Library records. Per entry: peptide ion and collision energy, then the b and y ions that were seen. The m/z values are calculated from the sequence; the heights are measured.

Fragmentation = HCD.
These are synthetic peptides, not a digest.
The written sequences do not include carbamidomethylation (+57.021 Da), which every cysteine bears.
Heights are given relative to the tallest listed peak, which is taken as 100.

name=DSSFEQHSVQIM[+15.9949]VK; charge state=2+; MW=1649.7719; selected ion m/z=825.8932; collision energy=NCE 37
m/z | Height | Annotation
147.113 | 98 | y1
203.066 | 43 | b2
246.181 | 88 | y2
290.098 | 45 | b3
393.217 | 100 | y3
566.209 | 31 | b5
573.247 | 18 | b10²⁺
820.460 | 40 | y7
831.327 | 43 | b7
918.359 | 68 | b8
957.519 | 31 | y8
1017.427 | 46 | b9
1145.486 | 77 | b10
1258.570 | 28 | b11
//

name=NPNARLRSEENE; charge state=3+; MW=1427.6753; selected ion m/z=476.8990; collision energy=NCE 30
m/z | Height | Annotation
148.060 | 49 | y1
212.103 | 6 | b2
262.103 | 6 | y2
397.183 | 6 | b4
411.738 | 2 | b7²⁺
519.776 | 12 | b9²⁺
552.276 | 10 | y9²⁺
553.284 | 4 | b5
584.297 | 86 | b10²⁺
609.297 | 37 | y10²⁺
641.318 | 100 | b11²⁺
657.823 | 86 | y11²⁺
//

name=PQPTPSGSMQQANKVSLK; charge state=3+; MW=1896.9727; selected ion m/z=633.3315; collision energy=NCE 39
m/z | Height | Annotation
147.113 | 44 | y1
226.119 | 100 | b2
260.197 | 7 | y2
323.171 | 4 | b3
347.229 | 31 | y3
424.219 | 8 | b4
446.297 | 12 | y4
574.392 | 9 | y5
617.335 | 6 | y11²⁺
645.845 | 10 | y12²⁺
665.325 | 6 | b7
688.435 | 12 | y6
689.361 | 8 | y13²⁺
737.888 | 38 | y14²⁺
752.357 | 5 | b8
759.472 | 21 | y7
788.412 | 8 | y15²⁺
887.531 | 8 | y8
1015.589 | 6 | y9
1146.630 | 6 | y10
1290.683 | 10 | y12
1377.715 | 12 | y13
1474.768 | 10 | y14
//

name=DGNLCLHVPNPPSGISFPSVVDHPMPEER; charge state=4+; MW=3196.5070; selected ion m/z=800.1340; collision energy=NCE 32
m/z | Height | Annotation
173.056 | 4 | b2
175.119 | 9 | y1
287.099 | 13 | b3
304.162 | 19 | y2
379.679 | 2 | y6²⁺
400.183 | 5 | b4
448.208 | 9 | y7²⁺
503.742 | 2 | b9²⁺
505.722 | 3 | y8²⁺
530.257 | 15 | y4
555.256 | 3 | y9²⁺
560.213 | 3 | b5
560.764 | 6 | b10²⁺
609.290 | 4 | b11²⁺
648.306 | 3 | y11²⁺
660.988 | 8 | y18³⁺
673.297 | 2 | b6
693.339 | 100 | y19³⁺
696.832 | 49 | y12²⁺
758.350 | 58 | y6
770.367 | 13 | y13²⁺
810.356 | 24 | b7
813.883 | 23 | y14²⁺
870.425 | 6 | y15²⁺
895.409 | 33 | y7
898.935 | 11 | y16²⁺
909.425 | 48 | b8
933.451 | 7 | y25³⁺
942.451 | 16 | y17²⁺
990.978 | 32 | y18²⁺
1006.477 | 5 | b9
1010.436 | 10 | y8
1039.504 | 18 | y19²⁺
1109.504 | 11 | y9
1120.520 | 44 | b10
1145.052 | 5 | y21²⁺
1208.573 | 3 | y10
1295.605 | 3 | y11
1392.658 | 26 | y12
1539.726 | 3 | y13
1626.758 | 2 | y14
//

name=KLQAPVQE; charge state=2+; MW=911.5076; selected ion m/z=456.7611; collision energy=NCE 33
m/z | Height | Annotation
148.060 | 45 | y1
221.145 | 2 | b4²⁺
242.186 | 5 | b2
269.671 | 11 | b5²⁺
276.119 | 17 | y2
370.245 | 15 | b3
441.282 | 100 | b4
472.240 | 10 | y4
538.335 | 28 | b5
543.277 | 5 | y5
637.403 | 68 | b6
765.462 | 8 | b7
//

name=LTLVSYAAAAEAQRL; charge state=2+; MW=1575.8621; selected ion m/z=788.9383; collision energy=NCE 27
m/z | Height | Annotation
215.139 | 15 | b2
288.203 | 8 | y2
328.223 | 19 | b3
416.262 | 7 | y3
427.292 | 13 | b4
487.299 | 17 | y4
514.324 | 6 | b5
616.341 | 22 | y5
677.387 | 3 | b6
687.378 | 35 | y6
723.391 | 1 | b14²⁺
748.424 | 5 | b7
758.416 | 43 | y7
819.461 | 3 | b8
829.453 | 57 | y8
890.498 | 2 | b9
900.490 | 59 | y9
961.535 | 2 | b10
1063.553 | 40 | y10
1150.585 | 100 | y11
1249.654 | 24 | y12
1362.738 | 7 | y13
//

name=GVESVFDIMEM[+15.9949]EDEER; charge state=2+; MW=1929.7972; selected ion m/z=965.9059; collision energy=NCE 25
m/z | Height | Annotation
157.097 | 12 | b2
175.119 | 7 | y1
286.140 | 10 | b3
304.162 | 11 | y2
373.172 | 19 | b4
433.204 | 13 | y3
472.240 | 24 | b5
548.231 | 13 | y4
619.309 | 8 | b6
677.274 | 15 | y5
730.289 | 9 | y11²⁺
734.336 | 15 | b7
779.824 | 3 | y12²⁺
823.340 | 7 | y13²⁺
824.309 | 27 | y6
847.420 | 24 | b8
887.861 | 11 | y14²⁺
953.352 | 53 | y7
978.460 | 9 | b9
1084.392 | 100 | y8
1107.503 | 4 | b10
1197.476 | 29 | y9
1254.538 | 2 | b11
1312.503 | 49 | y10
1459.572 | 75 | y11
1558.640 | 7 | y12
1645.672 | 5 | y13
//